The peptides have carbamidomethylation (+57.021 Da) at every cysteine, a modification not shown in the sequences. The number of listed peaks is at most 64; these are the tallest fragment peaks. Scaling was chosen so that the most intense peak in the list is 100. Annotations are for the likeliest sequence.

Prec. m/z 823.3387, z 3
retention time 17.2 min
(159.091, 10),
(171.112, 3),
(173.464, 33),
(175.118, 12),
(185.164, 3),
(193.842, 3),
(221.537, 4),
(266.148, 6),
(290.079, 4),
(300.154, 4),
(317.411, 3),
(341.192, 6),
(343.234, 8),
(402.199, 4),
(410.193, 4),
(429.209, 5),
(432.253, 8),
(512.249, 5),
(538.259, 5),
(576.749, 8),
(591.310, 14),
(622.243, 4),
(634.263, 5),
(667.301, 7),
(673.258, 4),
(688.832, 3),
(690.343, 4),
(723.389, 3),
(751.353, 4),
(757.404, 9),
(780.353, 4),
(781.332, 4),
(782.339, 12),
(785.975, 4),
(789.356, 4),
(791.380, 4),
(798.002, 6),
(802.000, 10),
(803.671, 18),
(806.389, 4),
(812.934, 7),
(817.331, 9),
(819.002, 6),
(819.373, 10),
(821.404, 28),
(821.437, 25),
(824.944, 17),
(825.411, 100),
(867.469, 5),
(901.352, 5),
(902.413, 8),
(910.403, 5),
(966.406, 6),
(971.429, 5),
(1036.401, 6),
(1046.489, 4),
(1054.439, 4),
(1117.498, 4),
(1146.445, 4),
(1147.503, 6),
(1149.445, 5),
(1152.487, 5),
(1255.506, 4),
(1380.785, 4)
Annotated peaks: 175.12 is y(1) +R | 432.25 is y(3) +KE | 690.34 is y(5) +EE | 819.37 is y(6) +E | 410.19 is y(6)(2+) | 966.41 is y(7) +M[+15.9949] | 1152.49 is y(8) +W | 576.75 is y(8)(2+) | 634.26 is y(9)(2+) +D | 901.35 is y(14)(2+) | 1149.45 is y(18)(2+) | 171.11 is b(2) +IG | 300.15 is b(3) +E | 538.26 is b(5) +TH | 667.30 is b(6) +E | 1054.44 is b(10) | 902.41 is y(7)-64 | 802.00 is precursor-64(3+) | 817.33 is precursor-18(3+) | 159.09 is imm(W)
Top candidate: IGETHEGDSQM[+15.9949]DWM[+15.9949]EEEKER [0.99]
Mods: oxidation on M11 and oxidation on M14 | Formula: C99H150N28O42S2 | Calculated mass: 2466.9904 Da | Explained intensity: 24% | Bond coverage: 12 of 19 | Residues whose order the peaks leave open: I1-G2, T4-H5, G7-Q10, K18-E19

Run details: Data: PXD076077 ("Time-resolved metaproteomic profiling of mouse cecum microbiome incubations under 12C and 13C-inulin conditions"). Peptides were produced with trypsin as the protease. Fragmentation by HCD; spectra measured on Orbitrap Fusion.